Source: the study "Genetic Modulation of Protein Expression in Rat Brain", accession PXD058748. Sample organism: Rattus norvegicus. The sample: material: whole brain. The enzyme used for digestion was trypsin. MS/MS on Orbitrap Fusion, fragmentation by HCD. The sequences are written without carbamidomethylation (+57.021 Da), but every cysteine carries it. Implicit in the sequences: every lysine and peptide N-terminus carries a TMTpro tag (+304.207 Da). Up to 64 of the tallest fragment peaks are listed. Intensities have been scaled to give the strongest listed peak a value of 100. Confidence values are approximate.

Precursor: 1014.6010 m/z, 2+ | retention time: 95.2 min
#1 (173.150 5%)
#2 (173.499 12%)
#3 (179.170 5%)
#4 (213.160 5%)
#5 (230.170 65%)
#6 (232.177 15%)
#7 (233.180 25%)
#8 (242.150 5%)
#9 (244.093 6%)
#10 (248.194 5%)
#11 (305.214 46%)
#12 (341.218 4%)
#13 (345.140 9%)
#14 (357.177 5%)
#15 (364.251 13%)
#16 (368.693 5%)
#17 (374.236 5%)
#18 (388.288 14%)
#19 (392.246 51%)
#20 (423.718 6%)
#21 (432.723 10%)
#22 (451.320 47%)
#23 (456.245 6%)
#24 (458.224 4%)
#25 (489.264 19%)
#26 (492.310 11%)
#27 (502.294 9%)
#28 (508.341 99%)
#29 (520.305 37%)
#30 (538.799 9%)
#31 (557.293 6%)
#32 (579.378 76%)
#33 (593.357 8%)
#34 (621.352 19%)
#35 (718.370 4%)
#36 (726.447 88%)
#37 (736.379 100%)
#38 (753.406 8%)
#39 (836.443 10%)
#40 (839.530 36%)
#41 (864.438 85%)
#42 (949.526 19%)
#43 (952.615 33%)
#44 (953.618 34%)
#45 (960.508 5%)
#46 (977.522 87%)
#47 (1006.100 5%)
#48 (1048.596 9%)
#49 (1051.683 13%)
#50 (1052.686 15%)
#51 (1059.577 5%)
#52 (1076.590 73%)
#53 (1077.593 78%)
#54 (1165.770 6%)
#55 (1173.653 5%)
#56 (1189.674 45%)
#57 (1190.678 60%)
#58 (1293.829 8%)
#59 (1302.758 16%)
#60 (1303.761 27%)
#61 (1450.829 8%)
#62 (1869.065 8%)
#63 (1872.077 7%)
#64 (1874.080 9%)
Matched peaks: 451.320 is y1 +K; 508.341 is y2 +G; 579.378 is y3 +A; 726.447 is y4 +F; 839.530 is y5 +I; 952.615 is y6 +L; 1051.683 is y7 +V; 392.246 is b1 +S; 520.305 is b2 +Q; 621.352 is b3 +T; 736.379 is b4 +D; 864.438 is b5 +Q; 977.522 is b6 +L; 1076.590 is b7 +V; 1189.674 is b8 +L; 1302.758 is b9 +I; 502.294 is b2-18; 718.370 is b4-18; 364.251 is a1; 492.310 is a2; 593.357 is a3; 836.443 is a5; 949.526 is a6; 1048.596 is a7; 213.160 is int. LV; 242.150 is int. QL; 244.093 is int. DQ; 341.218 is int. QLV; 345.140 is int. QTD; 357.177 is int. DQL; 456.245 is int. DQLV; 458.224 is int. TDQL; 305.214 is tag ion; 953.618 is y6 isotope; 1052.686 is y7 isotope; 1077.593 is b7 isotope; 1190.678 is b8 isotope
Interpretation: SQTDQLVLIFAGK
Reliability: secure
Modified residues: only the fixed ones
Molecular formula: C80[13C]14H156N18[15N]4O26
Calculated monoisotopic mass: 2027.1912 Da
Precursor error: -1.9 ppm
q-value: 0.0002
Protein: Ubiquilin 2 (Ubqln2, D4AA63)
Position in protein: 67-79
Precursor neutral mass: 2027.187 Da